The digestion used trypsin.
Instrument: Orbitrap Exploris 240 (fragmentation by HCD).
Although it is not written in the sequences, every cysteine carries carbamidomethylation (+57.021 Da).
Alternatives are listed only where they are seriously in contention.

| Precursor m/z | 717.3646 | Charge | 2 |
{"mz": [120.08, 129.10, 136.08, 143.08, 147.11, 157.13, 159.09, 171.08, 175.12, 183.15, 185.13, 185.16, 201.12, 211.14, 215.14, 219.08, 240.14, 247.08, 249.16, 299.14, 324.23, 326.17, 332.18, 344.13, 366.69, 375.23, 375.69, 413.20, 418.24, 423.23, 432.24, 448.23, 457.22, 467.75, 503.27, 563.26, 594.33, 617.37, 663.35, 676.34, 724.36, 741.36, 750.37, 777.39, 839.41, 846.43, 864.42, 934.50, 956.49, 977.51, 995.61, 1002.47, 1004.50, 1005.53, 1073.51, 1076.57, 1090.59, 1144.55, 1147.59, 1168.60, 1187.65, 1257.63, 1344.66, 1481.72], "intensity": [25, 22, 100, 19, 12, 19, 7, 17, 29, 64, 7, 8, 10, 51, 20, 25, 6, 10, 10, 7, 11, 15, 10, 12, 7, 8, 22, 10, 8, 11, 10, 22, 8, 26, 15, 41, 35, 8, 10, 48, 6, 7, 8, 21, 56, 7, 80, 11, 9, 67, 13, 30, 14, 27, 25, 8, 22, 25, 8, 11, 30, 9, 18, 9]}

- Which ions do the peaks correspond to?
  y1 +R: 175.12
y3 +SL: 375.23
y6 +CLE: 777.39
y7 +S: 864.42
y8 +L: 977.51
y9 +L: 1090.59
y10 +P: 1187.65
y10++: 594.33
b2 +DM: 247.08
b3 +P: 344.13
b4 +L: 457.22
a2: 219.08
internal PLL: 324.23

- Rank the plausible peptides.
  {"DMPLLSCLESLR": "probable, 90%"}

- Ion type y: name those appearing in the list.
  y1, y3, y6, y7, y8, y9 and y10.